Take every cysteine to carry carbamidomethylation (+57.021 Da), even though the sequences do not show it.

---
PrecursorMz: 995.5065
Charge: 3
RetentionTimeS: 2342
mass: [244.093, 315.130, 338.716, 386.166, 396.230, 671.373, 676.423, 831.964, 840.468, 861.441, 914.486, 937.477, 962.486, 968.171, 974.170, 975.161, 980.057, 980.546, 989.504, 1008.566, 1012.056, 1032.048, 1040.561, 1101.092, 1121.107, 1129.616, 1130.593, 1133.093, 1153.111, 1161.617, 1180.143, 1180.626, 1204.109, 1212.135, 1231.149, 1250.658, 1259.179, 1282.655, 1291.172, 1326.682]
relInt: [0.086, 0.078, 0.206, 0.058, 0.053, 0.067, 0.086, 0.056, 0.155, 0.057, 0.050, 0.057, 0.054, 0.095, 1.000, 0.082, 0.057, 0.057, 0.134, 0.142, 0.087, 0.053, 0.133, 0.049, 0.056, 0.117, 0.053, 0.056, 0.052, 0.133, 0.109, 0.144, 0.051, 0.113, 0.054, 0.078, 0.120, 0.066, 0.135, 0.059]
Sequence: SSSAAGTTGGQGPVM[+15.9949]PQIAPRPEDVVFRR 90%
Matched intensity: 76% | Bonds covered: 11 of 28 | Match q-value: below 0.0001 | Order not shown by the fragments: S1-A4, G6-T7, G10-Q11, P13-M15, P16-I18, A19-E23, V25-R29
Peak annotations:
* 676.423 = y5+
* 338.716 = y5++
* 396.230 = y6++
* 671.373 = y11++
* 840.468 = y14++
* 1012.056 = y17++
* 1040.561 = y18++
* 1133.093 = y20++
* 1161.617 = y21++
* 1212.135 = y22++
* 1291.172 = y24++
* 1326.682 = y25++
* 831.964 = y14-NH3++
* 980.057 = y17-CH4SO++
* 1008.566 = y18-CH4SO++
* 1032.048 = y18-NH3++
* 1129.616 = y21-CH4SO++
* 1153.111 = y21-NH3++
* 1180.143 = y22-CH4SO++
* 1282.655 = y24-NH3++
* 244.093 = b3-H2O+
* 315.130 = b4-H2O+
* 386.166 = b5-H2O+
* 974.170 = precursor-CH4SO+++
* 989.504 = precursor-H2O+++

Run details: The sample originates from Frankia alni ACN14a. The sample: strain: ACN14a. Proteins were digested with trypsin. Instrument = Q Exactive.